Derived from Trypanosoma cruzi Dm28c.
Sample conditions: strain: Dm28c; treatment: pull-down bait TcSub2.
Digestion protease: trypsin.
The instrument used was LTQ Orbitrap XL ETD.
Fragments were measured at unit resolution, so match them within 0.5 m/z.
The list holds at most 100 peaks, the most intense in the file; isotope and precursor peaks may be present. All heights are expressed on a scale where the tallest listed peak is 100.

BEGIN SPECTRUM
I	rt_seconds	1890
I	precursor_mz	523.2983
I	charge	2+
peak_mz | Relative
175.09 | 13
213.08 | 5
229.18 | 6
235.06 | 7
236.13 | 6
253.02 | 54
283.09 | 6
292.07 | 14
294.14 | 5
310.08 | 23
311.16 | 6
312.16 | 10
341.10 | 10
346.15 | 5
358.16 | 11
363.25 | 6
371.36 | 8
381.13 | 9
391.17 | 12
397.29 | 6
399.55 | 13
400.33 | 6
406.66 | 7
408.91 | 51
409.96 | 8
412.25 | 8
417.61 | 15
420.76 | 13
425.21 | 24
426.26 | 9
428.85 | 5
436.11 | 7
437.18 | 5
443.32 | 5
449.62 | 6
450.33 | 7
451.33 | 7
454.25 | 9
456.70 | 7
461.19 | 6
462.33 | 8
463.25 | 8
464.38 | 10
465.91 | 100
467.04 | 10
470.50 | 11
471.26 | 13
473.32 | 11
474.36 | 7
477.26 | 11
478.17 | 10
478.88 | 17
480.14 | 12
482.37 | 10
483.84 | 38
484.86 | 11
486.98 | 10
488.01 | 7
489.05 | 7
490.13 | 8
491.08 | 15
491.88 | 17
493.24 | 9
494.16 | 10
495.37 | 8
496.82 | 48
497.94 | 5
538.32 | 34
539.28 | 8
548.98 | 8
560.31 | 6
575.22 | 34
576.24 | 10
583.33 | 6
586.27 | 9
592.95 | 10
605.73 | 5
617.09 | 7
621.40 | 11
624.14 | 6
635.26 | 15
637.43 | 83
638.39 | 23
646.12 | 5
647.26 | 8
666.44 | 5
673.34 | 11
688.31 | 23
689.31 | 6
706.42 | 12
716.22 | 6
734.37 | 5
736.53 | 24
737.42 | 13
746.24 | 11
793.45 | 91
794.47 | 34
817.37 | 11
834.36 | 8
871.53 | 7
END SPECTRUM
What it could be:
#1 DHGVVLLHR 0.99
Mods: none
Formula: C46H76N16O12
Mass error: -0.8 ppm
Explained intensity: 42%
Backbone bonds with an ion: 8 of 8
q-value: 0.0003
Source protein: RRM domain-containing protein (TCDM_01271, V5BZ70)
Protein's organism: Trypanosoma cruzi
Neutral mass: 1044.582 Da
Marked peaks:
175.09: y1
235.06: b2-H2O
253.02: b2
292.07: b3-H2O
294.14: y2-H2O
310.08: b3
312.16: y2
391.17: b4-H2O
425.21: y3
426.26: y3 13C
465.91: y8 2+
538.32: y4
539.28: y4 13C
621.40: b6
637.43: y5
638.39: y5 13C
734.37: b7
736.53: y6
737.42: y6 13C
793.45: y7
794.47: y7 13C
871.53: b8